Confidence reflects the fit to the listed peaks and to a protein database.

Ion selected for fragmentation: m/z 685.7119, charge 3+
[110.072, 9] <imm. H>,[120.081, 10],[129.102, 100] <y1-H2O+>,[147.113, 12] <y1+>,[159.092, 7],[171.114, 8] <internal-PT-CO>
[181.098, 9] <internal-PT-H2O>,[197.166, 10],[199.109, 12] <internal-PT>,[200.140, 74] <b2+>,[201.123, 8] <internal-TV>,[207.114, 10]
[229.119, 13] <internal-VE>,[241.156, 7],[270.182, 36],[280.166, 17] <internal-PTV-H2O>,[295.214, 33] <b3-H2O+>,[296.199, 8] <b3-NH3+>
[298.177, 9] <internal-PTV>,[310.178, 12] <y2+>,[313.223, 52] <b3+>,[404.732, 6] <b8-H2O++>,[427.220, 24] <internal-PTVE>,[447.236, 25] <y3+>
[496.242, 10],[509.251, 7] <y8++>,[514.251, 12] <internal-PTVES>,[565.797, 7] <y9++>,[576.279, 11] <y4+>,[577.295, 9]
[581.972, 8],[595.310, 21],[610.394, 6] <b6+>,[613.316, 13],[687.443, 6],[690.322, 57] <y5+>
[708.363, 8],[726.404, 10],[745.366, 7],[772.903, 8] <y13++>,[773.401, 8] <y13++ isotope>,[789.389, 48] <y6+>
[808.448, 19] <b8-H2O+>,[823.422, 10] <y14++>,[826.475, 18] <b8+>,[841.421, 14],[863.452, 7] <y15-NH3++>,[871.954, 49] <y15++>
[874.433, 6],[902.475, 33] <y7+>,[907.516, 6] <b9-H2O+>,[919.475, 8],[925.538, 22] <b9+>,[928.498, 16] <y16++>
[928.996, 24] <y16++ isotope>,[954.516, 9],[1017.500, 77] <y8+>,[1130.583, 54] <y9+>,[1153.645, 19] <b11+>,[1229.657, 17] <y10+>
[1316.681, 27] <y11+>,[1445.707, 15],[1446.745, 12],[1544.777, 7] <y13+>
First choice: AKLPTVESVIDLVNEHYK
Chance of being right: 99%
Modifications: none
Chemical formula: C93H151N23O29
Mass error: +4.4 ppm
Cleavages seen: 16 of 17
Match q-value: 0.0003
Precursor neutral mass: 2054.114 Da

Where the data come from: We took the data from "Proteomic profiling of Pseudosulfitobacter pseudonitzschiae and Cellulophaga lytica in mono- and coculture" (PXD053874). Species listed for the study: Cellulophaga lytica and Pseudosulfitobacter pseudonitzschiae. The sample: material: cells from agar colonies; medium: RMAR agar (1.2% agar). The digesting enzyme was trypsin. Measured on Orbitrap Exploris 480 (HCD).